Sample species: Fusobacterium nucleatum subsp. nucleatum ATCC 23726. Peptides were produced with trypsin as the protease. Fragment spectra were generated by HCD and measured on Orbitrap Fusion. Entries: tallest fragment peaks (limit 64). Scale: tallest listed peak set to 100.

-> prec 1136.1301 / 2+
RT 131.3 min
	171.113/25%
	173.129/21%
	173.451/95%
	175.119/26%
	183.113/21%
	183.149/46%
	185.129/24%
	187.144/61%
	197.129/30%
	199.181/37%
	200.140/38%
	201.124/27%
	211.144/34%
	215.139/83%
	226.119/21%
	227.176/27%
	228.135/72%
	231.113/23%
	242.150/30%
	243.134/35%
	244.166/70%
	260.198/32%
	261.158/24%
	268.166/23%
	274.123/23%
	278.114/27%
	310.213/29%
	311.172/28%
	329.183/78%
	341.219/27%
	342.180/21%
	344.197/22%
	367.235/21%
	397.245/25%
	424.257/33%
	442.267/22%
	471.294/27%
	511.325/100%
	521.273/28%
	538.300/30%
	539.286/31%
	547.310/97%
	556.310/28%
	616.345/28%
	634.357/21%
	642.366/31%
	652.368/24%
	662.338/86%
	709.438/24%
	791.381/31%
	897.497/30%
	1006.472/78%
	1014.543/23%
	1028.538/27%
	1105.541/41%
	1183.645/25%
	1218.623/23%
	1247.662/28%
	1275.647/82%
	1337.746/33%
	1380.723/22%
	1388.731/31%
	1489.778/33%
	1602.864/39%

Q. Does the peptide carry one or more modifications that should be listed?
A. Yes. What should be reported: deamidation on N17.

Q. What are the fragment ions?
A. 171.113 = int LG; 187.144 = a2; 197.129 = b2-H2O; 199.181 = int IL-CO; 200.140 = int LN-CO; 215.139 = b2; 227.176 = int IL; 228.135 = int LN; 243.134 = int EL; 260.198 = y2; 311.172 = b3-H2O; 329.183 = b3; 341.219 = int LNL; 342.180 = int NLGG; 424.257 = b4-H2O; 442.267 = b4; 538.300 = b6-H2O; 539.286 = b6-NH3; 547.310 = y5; 556.310 = b6; 652.368 = b7-NH3; 662.338 = y6; 791.381 = y7; 1006.472 = y9; 1105.541 = y10; 1218.623 = y11; 1275.647 = y12; 1388.731 = y13; 1489.778 = y14; 1602.864 = y15

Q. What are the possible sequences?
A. TLNLGGILTLGLVSQEN[Deamidated]GTELK (high)

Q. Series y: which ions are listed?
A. y2, y5, y6, y7, y9, y10, y11, y12, y13, y14 and y15.

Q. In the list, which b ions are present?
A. b2, b3, b4 and b6.